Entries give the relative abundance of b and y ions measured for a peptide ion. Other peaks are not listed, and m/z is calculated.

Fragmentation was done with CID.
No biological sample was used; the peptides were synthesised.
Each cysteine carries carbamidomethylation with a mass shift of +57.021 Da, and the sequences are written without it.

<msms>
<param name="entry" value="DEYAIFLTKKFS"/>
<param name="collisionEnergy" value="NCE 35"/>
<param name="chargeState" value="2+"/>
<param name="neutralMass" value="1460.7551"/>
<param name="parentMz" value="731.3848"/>
<mass_to_charge>245.077 253.118 362.224 381.213 408.140 435.758 479.177 492.300 509.308 527.818 541.282 592.261 605.329 609.350 610.356 673.871 678.864 723.440 739.330 852.414 870.508 953.461 983.592 1054.630 1081.556 1209.651 1217.693</mass_to_charge>
<intensity>14 8 10 17 42 3 46 8 24 17 25 32 22 59 46 100 86 80 19 37 95 27 54 24 10 44 3</intensity>
<ann>"b2+" "y2+" "y6++" "y3+" "b3+" "y7++" "b4+" "y8++" "y4+" "y9++" "b9++" "b5+" "b10++" "y10++" "y5+" "y11++" "b11++" "y6+" "b6+" "b7+" "y7+" "b8+" "y8+" "y9+" "b9+" "b10+" "y10+"</ann>
</msms>

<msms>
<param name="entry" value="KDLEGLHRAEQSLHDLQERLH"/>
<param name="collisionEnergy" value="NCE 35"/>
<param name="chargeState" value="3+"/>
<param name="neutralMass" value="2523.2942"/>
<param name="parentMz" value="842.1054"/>
<mass_to_charge>244.129 269.161 341.685 357.213 397.214 425.262 455.741 475.264 486.256 510.783 524.270 543.277 554.305 575.304 580.812 624.328 639.333 656.361 682.363 688.357 739.392 752.879 788.397 793.420 795.447 807.921 865.434 866.448 910.474 921.977 934.977 949.521 986.006 991.519 1020.030 1020.559 1047.533 1050.527 1084.551 1128.578 1141.093 1149.601 1160.617 1185.120 1198.607 1247.649 1277.660 1375.708 1477.776</mass_to_charge>
<intensity>2 4 4 4 2 13 6 4 9 4 30 4 19 11 11 15 15 15 45 11 49 43 23 49 100 91 91 38 83 30 36 6 17 15 62 57 57 26 28 28 85 23 11 60 28 9 11 6 17</intensity>
<ann>"b2+" "y2+" "y5++" "b3+" "b7++" "y3+" "y7++" "b8++" "b4+" "b9++" "y8++" "b5+" "y4+" "b10++" "y9++" "y10++" "b11++" "b6+" "y5+" "y11++" "b13++" "y12++" "y13++" "b7+" "y6+" "b14++" "b15++" "y14++" "y7+" "b16++" "y15++" "b8+" "b17++" "y16++" "y17++" "b9+" "y8+" "b18++" "y18++" "b19++" "y19++" "b10+" "y9+" "b20++" "y20++" "y10+" "b11+" "y11+" "b13+"</ann>
</msms>

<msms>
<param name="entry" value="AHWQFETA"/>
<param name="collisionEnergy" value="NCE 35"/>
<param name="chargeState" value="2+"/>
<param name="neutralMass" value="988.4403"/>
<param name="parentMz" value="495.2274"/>
<mass_to_charge>191.103 209.103 320.145 395.183 400.180 450.704 459.709 467.214 523.241 670.310 781.352 799.352 900.400</mass_to_charge>
<intensity>21 3 4 3 2 100 1 11 11 11 3 49 7</intensity>
<ann>"y2+" "b2+" "y3+" "b3+" "b6++" "b7++" "y7++" "y4+" "b4+" "b5+" "y6+" "b6+" "b7+"</ann>
</msms>

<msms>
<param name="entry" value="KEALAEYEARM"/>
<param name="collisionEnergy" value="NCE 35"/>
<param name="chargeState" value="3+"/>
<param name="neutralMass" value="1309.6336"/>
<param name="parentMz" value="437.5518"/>
<mass_to_charge>150.058 221.637 253.623 257.155 258.145 306.159 321.676 329.182 335.155 377.197 399.676 403.208 442.266 467.729 491.737 503.248 506.239 513.303 527.255 581.299 591.777 642.346 669.302 798.345 805.409</mass_to_charge>
<intensity>8 2 7 7 4 9 30 5 100 74 10 52 20 83 2 6 83 46 5 47 7 92 54 2 11</intensity>
<ann>"y1+" "b4++" "y4++" "b5++" "b2+" "y2+" "b6++" "b3+" "y5++" "y3+" "y6++" "b7++" "b4+" "b8++" "y8++" "b9++" "y4+" "b5+" "y9++" "b10++" "y10++" "b6+" "y5+" "y6+" "b7+"</ann>
</msms>

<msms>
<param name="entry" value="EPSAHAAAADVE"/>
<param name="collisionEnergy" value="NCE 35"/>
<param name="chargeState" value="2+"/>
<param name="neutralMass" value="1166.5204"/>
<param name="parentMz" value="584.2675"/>
<mass_to_charge>247.129 362.156 433.193 461.207 504.230 510.741 519.746 575.267 646.304 664.305 735.342 783.363 806.379 921.406 1020.474</mass_to_charge>
<intensity>25 23 13 10 15 100 2 10 36 5 8 2 18 20 15</intensity>
<ann>"y2+" "y3+" "y4+" "b10++" "y5+" "b11++" "y11++" "y6+" "y7+" "b7+" "b8+" "y8+" "b9+" "b10+" "b11+"</ann>
</msms>